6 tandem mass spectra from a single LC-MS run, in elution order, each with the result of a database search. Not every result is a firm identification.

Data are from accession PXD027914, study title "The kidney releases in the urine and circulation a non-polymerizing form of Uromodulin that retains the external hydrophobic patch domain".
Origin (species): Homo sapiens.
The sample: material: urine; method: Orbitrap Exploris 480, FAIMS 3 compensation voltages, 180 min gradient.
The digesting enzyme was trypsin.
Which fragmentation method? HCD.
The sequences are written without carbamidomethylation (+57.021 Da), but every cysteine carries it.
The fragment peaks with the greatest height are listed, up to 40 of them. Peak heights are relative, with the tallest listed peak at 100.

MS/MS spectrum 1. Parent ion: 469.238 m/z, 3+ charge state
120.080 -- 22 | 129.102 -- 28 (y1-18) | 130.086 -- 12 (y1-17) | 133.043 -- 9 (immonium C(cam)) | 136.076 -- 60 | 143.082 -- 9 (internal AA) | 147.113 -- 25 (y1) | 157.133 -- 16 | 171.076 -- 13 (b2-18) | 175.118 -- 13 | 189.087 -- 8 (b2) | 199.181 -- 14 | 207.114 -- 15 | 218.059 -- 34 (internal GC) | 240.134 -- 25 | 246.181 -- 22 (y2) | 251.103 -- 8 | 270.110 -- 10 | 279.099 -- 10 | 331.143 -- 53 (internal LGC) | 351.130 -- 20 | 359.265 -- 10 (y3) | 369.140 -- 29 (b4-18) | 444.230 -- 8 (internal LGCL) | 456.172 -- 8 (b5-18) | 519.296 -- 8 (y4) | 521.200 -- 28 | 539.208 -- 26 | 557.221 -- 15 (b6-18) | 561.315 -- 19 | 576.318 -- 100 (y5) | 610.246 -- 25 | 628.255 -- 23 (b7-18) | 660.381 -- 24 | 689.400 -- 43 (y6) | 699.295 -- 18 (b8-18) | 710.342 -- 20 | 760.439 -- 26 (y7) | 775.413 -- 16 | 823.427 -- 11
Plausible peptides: {"STS[-18.0106]ESTAALGCLVK": 0.35, "STSE[-18.0106]STAALGCLVK": 0.25, "ST[-18.0106]SESTAALGCLVK": 0.10, "S[-18.0106]TSESTAALGCLVK": 0.10}
Neutral mass: 1404.692 Da

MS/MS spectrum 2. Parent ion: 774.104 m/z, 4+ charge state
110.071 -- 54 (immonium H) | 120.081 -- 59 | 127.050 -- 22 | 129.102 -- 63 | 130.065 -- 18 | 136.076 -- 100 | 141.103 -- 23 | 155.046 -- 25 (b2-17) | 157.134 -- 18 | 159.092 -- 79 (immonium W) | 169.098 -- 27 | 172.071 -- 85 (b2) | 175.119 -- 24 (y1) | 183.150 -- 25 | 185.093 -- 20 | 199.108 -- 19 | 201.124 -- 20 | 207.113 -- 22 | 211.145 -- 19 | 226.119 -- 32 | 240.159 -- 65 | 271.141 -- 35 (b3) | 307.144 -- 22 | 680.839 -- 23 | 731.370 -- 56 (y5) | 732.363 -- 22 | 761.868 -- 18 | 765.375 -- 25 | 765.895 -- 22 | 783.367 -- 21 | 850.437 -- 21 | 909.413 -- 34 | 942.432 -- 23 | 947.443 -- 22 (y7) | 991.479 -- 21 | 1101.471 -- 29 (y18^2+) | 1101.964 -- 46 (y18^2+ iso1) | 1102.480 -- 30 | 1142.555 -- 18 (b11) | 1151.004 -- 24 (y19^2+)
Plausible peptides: {"GNVLGNTHVVESQSGSWGEWSEPLWCR and a sodium ion in place of a proton (+21.982 Da), position not fixed by the fragments": 0.40}
Neutral mass: 3092.387 Da

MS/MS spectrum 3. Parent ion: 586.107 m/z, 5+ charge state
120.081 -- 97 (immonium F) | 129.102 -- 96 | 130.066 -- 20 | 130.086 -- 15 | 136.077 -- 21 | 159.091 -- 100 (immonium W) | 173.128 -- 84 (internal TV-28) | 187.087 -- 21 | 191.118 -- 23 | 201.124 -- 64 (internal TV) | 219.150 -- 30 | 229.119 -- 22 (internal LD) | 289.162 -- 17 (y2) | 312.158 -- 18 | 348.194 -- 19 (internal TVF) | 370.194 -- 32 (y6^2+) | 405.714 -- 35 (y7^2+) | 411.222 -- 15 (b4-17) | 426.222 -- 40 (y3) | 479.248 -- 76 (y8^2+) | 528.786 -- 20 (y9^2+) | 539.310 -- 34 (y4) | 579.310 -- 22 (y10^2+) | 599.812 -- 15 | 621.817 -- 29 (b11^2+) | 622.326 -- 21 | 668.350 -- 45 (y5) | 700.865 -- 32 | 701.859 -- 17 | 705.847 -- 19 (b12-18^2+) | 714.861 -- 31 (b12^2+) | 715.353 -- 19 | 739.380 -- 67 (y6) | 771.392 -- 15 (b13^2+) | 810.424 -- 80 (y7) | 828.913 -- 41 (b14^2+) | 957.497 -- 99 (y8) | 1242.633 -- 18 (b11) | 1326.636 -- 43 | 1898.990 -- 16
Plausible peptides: {"TTKPLDREETAWLN[+0.9840]ITVFAAEIHNR": 0.90}
PTMs: deamidation on N14; Chemical formula: C130H204N36O41; Protein match: Cadherin-11 (CDH11, P55287); Taxon: Homo sapiens; Neutral mass: 2925.499 Da

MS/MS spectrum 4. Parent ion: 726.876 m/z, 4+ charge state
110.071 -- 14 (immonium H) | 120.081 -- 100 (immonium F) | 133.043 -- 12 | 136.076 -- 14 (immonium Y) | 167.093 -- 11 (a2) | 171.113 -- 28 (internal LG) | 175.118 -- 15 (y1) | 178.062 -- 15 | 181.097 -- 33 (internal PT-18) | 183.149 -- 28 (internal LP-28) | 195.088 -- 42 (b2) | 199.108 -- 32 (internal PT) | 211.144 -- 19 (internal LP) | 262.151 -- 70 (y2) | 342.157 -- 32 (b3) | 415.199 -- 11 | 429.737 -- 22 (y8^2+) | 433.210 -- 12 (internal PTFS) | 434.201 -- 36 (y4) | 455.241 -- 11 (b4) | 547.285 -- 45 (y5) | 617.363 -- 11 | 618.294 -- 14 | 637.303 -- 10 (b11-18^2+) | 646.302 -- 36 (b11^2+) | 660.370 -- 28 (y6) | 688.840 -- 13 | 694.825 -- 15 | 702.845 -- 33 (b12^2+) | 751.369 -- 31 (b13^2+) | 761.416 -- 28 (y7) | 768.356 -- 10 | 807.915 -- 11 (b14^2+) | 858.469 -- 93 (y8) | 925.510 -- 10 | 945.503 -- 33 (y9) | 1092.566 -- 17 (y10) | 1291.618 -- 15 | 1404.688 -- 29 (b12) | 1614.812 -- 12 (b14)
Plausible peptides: {"GHFIYKN[+0.9840]VSEDLPLPTFSPTLLGDSR": 0.90}
PTMs: deamidation on N7; Chemical formula: C133H202N32O41; Protein match: Cholesteryl ester transfer protein (CETP, P11597); Taxon: Homo sapiens; Neutral mass: 2903.475 Da

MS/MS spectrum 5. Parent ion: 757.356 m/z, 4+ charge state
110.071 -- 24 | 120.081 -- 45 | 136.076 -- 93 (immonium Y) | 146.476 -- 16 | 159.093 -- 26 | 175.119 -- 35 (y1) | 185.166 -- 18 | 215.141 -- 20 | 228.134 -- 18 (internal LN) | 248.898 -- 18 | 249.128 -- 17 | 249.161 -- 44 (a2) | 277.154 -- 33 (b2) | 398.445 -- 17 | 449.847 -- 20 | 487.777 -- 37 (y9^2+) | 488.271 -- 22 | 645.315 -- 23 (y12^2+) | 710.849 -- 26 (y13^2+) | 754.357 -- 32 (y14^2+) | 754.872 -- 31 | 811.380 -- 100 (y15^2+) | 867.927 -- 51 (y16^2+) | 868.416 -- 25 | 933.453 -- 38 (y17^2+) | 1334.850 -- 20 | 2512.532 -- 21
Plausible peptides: {"IYYSDYLNQMINSMAEDGSN[+0.9840]RTVIAR picked at isotope +1": 0.90}
PTMs: deamidation on N20; Chemical formula: C129H201N35O45S2; Protein match: Low-density lipoprotein receptor-related protein 2 (LRP2, P98164); Taxon: Homo sapiens; Neutral mass: 3025.395 Da (M+1 peak)

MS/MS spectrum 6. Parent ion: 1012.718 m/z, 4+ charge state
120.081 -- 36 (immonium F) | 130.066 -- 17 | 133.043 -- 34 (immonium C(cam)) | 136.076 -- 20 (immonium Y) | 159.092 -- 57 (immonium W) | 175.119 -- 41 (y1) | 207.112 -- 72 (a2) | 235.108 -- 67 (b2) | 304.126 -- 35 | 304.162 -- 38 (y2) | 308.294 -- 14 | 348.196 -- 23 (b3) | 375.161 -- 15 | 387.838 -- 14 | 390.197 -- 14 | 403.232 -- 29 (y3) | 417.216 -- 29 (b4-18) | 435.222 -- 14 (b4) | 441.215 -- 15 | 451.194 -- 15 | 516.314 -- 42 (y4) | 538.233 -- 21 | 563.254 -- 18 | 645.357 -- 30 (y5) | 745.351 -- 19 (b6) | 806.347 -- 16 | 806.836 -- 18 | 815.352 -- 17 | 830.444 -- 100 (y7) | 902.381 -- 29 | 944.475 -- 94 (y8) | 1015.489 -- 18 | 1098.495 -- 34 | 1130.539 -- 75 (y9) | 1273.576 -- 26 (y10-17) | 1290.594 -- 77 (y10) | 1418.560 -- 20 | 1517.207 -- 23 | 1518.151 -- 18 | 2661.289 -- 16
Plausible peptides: {"SFISFYSALPGYICSHSPVAEN[+0.9840]DTLCWNGQELVER": 0.85}
PTMs: deamidation on N22; Chemical formula: C180H263N45O58S2; Protein match: Glypican-3 (GPC3, P51654); Taxon: Homo sapiens; Neutral mass: 4046.843 Da